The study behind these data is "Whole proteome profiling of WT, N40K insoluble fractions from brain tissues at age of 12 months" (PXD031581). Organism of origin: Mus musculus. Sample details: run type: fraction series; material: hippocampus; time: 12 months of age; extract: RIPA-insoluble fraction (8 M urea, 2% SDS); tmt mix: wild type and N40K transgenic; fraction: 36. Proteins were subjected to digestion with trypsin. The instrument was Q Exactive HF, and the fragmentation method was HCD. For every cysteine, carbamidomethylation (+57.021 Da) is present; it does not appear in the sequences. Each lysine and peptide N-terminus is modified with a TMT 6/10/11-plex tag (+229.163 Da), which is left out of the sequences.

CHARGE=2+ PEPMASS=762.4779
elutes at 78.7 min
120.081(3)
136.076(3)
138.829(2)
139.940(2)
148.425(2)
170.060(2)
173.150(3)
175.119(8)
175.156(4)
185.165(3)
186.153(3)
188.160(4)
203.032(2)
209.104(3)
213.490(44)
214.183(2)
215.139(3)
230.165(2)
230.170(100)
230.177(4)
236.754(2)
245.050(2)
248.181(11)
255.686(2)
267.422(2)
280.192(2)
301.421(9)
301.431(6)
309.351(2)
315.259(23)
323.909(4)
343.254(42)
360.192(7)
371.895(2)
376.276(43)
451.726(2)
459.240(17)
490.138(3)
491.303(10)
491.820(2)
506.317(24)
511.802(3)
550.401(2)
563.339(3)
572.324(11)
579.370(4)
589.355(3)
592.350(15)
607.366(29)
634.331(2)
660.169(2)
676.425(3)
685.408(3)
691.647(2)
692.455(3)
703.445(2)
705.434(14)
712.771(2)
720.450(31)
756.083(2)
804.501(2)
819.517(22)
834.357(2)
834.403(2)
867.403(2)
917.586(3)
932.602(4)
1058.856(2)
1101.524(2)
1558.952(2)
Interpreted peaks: {"136.08": "imm Y", "215.14": "internal-TL", "230.17": "whole tag", "315.26": "a1", "343.25": "b1", "376.28": "y1", "491.30": "y2", "506.32": "b2", "579.37": "a3", "589.36": "b3-H2O", "592.35": "y3", "607.37": "b3", "692.46": "a4", "705.43": "y4", "720.45": "b4", "804.50": "y5", "819.52": "b5", "917.59": "y6", "932.60": "b6"}
Sequence: LYTLVITDK, very high
Molecular formula: C66[13C]8H124N12[15N]2O19
Calculated mass: 1522.9376 Da
Precursor error: +2.4 ppm
Share of listed intensity explained: 64%
Source protein: Large ribosomal subunit protein eL38 (Rpl38, Q9JJI8)
Position in protein: 42-50
Measured neutral mass: 1522.941 Da